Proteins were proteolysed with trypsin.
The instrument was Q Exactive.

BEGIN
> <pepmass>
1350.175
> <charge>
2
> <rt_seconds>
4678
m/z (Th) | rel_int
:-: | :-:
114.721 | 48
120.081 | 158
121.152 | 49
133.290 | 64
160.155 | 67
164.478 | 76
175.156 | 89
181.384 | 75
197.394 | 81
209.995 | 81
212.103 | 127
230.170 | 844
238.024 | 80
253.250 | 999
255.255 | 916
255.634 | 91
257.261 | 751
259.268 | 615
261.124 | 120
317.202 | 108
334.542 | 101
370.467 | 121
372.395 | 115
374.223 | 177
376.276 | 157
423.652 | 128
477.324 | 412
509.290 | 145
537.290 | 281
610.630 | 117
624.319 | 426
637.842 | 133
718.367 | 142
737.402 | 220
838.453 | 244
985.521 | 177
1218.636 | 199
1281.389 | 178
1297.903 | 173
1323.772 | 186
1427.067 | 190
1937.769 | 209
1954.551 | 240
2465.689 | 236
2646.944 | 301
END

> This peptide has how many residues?
Peptide length = 19 residues.

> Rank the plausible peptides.
- [+229.1629]-SGYSITFNFNPNPYFEDTK[+229.1629]	secure, 99%

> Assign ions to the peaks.
* 120.08 = imm F
* 230.17 = tag ion
* 317.20 = b1
* 374.22 = b2
* 376.28 = y1
* 477.32 = y2
* 509.29 = a3
* 537.29 = b3
* 624.32 = b4
* 737.40 = b5
* 838.45 = b6
* 985.52 = b7

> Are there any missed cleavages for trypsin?
Count: 0.

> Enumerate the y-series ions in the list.
y1 and y2.

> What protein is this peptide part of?
NAP1- protein 2 (KIW84_055491, A0A9D5AJU2, Pisum sativum), residues 117 to 135.

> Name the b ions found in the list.
b1, b2, b3, b4, b5, b6 and b7.